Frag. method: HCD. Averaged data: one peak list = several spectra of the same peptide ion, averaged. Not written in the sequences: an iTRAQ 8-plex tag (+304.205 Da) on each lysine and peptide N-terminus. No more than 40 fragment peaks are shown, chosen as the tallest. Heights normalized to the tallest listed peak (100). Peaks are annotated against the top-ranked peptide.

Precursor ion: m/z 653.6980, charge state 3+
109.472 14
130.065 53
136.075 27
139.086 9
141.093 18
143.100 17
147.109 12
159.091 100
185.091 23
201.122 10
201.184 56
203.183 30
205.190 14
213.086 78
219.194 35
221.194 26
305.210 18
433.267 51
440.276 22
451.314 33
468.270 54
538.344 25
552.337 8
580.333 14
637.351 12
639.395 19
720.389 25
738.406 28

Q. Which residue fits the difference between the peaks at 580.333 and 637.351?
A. The gap amounts to 57.018; the matching residue is glycine (G) at residue mass 57.021.

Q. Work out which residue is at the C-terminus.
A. It is lysine (K).

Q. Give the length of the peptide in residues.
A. 12 residues long.

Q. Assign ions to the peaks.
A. immonium W = 159.091; whole tag = 305.210; b(1) = 433.267; y(1) = 451.314; y(2) = 538.344; a(2) = 552.337; b(2) = 580.333; b(3) = 637.351; y(3) = 639.395; b(4)-H2O = 720.389; b(4) = 738.406

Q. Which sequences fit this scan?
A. QFGTWAPDITSK
Match confidence: almost certain
Alternative assignments: -

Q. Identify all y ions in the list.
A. y1, y2 and y3.